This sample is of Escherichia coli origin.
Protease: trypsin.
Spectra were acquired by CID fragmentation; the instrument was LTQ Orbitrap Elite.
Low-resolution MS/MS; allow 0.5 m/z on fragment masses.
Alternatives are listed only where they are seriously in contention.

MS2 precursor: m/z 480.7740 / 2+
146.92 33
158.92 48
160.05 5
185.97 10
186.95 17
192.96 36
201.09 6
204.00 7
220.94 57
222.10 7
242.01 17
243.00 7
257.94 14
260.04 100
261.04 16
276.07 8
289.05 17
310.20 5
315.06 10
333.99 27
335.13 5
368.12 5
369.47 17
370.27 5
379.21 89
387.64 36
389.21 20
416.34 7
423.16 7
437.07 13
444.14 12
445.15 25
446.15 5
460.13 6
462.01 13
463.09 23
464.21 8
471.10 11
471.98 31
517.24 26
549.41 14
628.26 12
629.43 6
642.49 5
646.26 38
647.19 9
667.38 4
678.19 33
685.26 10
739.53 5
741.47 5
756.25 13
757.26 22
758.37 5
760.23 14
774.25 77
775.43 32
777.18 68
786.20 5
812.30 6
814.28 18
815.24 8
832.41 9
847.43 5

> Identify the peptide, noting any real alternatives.
SVQEKLEK - 99%

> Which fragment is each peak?
* 774.25 = y6
* 158.92 = a2
* 646.26 = y5
* 387.64 = y6²⁺
* 146.92 = y1
* 775.43 = y6 isotope
* 471.98 = precursor-H2O²⁺
* 517.24 = y4
* 757.26 = y6-NH3
* 389.21 = y3
* 814.28 = b7
* 186.95 = b2
* 756.25 = y6-H2O
* 437.07 = y7²⁺
* 444.14 = b4
* 628.26 = y5-H2O
* 315.06 = b3
* 685.26 = b6
* 647.19 = y5 isotope
* 815.24 = b7 isotope
* 276.07 = y2
* 629.43 = y5-H2O isotope
* 758.37 = y6-NH3 isotope
* 667.38 = b6-H2O

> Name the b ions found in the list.
b2, b3, b4, b6 and b7.